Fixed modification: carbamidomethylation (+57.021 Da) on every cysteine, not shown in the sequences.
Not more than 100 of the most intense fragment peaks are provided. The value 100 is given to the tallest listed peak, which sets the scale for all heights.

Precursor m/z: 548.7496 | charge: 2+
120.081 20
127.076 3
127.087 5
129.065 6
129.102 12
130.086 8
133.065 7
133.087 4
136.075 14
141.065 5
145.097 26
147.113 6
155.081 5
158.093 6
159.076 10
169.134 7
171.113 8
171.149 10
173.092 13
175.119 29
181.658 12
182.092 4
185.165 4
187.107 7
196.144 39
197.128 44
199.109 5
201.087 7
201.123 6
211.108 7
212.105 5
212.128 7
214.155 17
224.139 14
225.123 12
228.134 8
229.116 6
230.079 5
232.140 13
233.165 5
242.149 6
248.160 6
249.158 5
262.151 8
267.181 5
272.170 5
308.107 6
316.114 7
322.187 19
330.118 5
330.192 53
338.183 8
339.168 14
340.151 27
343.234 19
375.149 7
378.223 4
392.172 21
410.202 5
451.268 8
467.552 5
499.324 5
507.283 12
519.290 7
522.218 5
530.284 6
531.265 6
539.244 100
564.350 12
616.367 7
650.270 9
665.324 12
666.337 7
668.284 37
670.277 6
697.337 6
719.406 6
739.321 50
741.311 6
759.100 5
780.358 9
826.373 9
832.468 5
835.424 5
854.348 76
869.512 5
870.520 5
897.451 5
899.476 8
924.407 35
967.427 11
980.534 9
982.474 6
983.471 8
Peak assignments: y4 539.244; y7 854.348; y6 739.321; y5 668.284; y1 175.119; b3-NH3 340.151; y3 392.172; imm. F 120.081; a2 214.155; b3-H2O 339.168; b2-H2O 224.139; y2 232.140; internal-AE-CO 173.092; b2-NH3 225.123; y8 967.427; y5-H2O 650.270; internal-DAE 316.114; y3-NH3 375.149; internal-AE 201.087; internal-LD-CO 201.123; internal-LD 229.116; y1-NH3 158.093; internal-FC 308.107; b2 242.149; y4-NH3 522.218; b4-H2O 410.202
Possible identities:
* QLDAEFCGR via the M+1 peak - fairly confident, 90%
* TAGSDLDDFR - doubtful, 5%
The fragments do not clearly separate these candidates.
Modifications: only the fixed ones | Theoretical neutral mass: 1094.4815 Da | Intensity explained: 45% | Bonds covered: 8 of 8 | Precursor neutral mass: 1095.485 Da (M+1 peak)

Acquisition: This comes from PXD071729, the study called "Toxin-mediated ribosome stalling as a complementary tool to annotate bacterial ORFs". Taxonomy: Mycobacterium tuberculosis H37Rv. Enzyme: trypsin. MS used: Orbitrap Eclipse.